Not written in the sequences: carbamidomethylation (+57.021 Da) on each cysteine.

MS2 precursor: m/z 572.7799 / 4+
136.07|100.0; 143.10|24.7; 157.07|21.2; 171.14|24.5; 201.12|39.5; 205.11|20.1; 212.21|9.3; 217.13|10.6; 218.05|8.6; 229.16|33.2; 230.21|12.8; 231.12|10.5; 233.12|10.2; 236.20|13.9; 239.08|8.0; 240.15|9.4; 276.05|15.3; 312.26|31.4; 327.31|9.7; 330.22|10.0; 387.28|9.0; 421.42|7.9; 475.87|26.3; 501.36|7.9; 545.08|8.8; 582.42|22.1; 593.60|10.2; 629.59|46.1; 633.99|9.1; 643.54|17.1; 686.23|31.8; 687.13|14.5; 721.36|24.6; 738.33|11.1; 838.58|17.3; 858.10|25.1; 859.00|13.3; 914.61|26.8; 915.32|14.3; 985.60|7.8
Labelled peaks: [(738.33, "y5"), (629.59, "y10++"), (686.23, "y11++"), (858.10, "y15++"), (914.61, "y16++"), (229.16, "b2"), (330.22, "b3"), (157.07, "y1-H2O"), (201.12, "a2"), (312.26, "y4++ or b3-H2O"), (721.36, "y12++ or y5-NH3"), (136.07, "immonium Y")]
Rank 1: VETMLGDTAIAVHPDDERYR [near certain, 99%]
Modified residues: none
Chemical formula: C97H154N28O34S
Monoisotopic mass: 2287.0903 Da
Error: +0.1 ppm
Matched intensity: 52%
Backbone bonds with an ion: 7 of 19
Protein match: Valine--tRNA ligase (valS, I7G5N8)
Residues: 229-248
Organism: Mycolicibacterium smegmatis
Neutral mass: 2287.090 Da
Order not shown by the fragments: V1-E2, G6-A9, A11-D15, D16-R20

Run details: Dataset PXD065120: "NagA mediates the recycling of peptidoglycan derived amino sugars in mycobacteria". In terms of species, the sample is from Mycolicibacterium smegmatis. Cleaved with trypsin. Acquisition instrument: Orbitrap Fusion. The fragment scans are low resolution (about ±0.5 m/z).